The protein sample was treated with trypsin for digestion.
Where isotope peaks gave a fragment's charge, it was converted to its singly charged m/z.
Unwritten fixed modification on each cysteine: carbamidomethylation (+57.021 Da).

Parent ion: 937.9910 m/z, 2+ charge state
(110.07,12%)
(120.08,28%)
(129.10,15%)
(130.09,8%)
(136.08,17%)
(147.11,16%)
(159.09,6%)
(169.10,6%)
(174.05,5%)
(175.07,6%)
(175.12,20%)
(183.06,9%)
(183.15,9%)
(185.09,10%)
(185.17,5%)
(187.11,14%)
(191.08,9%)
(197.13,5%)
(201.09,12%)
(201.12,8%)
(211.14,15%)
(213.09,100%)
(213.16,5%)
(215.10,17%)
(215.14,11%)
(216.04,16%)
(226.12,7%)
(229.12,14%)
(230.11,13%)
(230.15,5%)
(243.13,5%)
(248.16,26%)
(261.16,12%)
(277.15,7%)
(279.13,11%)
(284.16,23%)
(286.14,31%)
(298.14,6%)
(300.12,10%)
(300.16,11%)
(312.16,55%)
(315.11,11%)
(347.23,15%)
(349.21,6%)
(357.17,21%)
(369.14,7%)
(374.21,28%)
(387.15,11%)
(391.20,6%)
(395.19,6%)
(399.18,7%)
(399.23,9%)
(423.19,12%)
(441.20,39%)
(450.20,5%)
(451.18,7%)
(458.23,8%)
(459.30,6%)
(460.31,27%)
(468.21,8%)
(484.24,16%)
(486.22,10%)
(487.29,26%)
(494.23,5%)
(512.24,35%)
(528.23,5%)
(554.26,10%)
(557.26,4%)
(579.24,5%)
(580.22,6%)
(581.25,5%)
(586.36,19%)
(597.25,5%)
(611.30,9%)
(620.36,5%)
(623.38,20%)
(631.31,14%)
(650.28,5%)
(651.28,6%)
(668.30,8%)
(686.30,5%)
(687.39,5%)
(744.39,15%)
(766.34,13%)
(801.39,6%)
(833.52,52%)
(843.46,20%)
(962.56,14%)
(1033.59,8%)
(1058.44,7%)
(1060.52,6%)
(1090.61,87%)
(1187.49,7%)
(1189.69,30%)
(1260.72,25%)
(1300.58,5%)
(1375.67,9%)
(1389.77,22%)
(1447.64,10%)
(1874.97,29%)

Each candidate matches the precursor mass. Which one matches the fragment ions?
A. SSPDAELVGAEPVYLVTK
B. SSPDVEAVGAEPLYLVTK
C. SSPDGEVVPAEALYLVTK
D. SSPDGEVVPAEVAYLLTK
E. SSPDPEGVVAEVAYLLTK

Answer: B
Matches among the b and y ions: 7 for A, 16 for B, 7 for C, 4 for D and 4 for E.

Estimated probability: 99%
What each peak is:
147.11  y1
248.16  y2
347.23  y3
460.31  y4
623.38  y5
833.52  y7
962.56  y8
1033.59  y9
1090.61  y10
1189.69  y11
1260.72  y12
1389.77  y13
175.07  b2
387.15  b4
486.22  b5
686.30  b7
129.10  y1-H2O
130.09  y1-NH3
230.15  y2-H2O
369.14  b4-H2O
468.21  b5-H2O
597.25  b6-H2O
458.23  a5
1874.97  p
298.14  int AEP
300.12  int SPD
300.16  int VEA
312.16  int PDV
374.21  int PLY
399.23  int VEAV
441.20  int PDVE
487.29  int PLYL
512.24  int PDVEA
586.36  int PLYLV
611.30  int PDVEAV
136.08  imm(Y)